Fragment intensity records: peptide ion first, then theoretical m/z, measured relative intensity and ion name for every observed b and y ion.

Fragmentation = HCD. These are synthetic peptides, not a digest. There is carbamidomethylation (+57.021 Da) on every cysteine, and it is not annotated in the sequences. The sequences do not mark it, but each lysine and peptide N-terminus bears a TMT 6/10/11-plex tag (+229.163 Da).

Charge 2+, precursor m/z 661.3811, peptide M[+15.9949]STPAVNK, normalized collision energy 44
376.28 410 y1
377.21 110 b1
379.24 20 y5^2
464.24 90 b2
490.32 589 y2
565.29 80 b3
589.39 240 y3
660.42 100 y4
733.38 30 b5
757.48 999 y5
832.44 20 b6
858.52 250 y6
945.56 200 y7

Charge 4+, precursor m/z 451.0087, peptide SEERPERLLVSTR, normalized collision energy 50
175.12 999 y1
276.17 100 y2
317.20 400 b1
363.20 400 y3
371.87 80 b7^3
422.77 30 y7^2
446.24 370 b2
447.26 90 b9^3
462.27 300 y4
535.82 40 y9^2
575.29 100 b3
575.35 120 y5
688.44 90 y6
957.48 50 b6

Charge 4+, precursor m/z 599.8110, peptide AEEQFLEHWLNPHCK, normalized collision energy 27
268.66 30 y2^2
337.19 180 y3^2
376.28 250 y1
385.71 569 y4^2
430.25 50 b2
440.90 619 y8^3
442.73 120 y5^2
483.91 100 y9^3
499.28 330 y6^2
521.61 210 y10^3
536.31 999 y2
559.29 190 b3
570.63 110 y11^3
592.32 769 y7^2
607.31 480 b8^2
613.32 90 y12^3
620.98 340 b13^3
660.85 669 y8^2
673.37 140 y3
674.32 140 b14^3
687.35 480 b4
700.35 190 b9^2
725.37 519 y9^2
756.89 220 b10^2
770.42 130 y4
781.91 200 y10^2
813.91 719 b11^2
834.42 430 b5
855.44 70 y11^2
862.44 120 b12^2
947.50 130 b6
1076.55 150 b7

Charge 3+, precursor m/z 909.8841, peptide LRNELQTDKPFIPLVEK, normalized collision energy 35
343.25 150 b1
376.28 509 y1
499.36 60 b2
505.32 310 y2
600.33 190 b8^2
604.39 200 y3
717.47 90 y4
742.44 60 b4
765.00 350 y9^2
778.96 210 b9^2
814.52 999 y5
827.49 70 b10^2
901.02 440 b11^2
927.61 80 y6
957.56 260 b12^2
983.58 40 b6
1062.63 60 b14^2
1074.68 40 y7
1084.63 40 b7
1171.73 150 y8
1176.69 50 b16^2
1199.66 979 b8
1528.99 40 y9
1556.92 30 b9
1914.12 40 b12

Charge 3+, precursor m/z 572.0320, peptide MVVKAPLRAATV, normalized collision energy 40
118.09 216 y1
219.13 189 y2
361.21 432 b1
458.81 567 b4^2
460.28 351 b2
494.32 999 b5^2
559.35 189 b3
578.37 162 y9^2
599.39 364 b7^2
627.91 338 y10^2
677.44 351 y11^2
727.45 283 y7
798.48 216 y8
1155.74 81 y9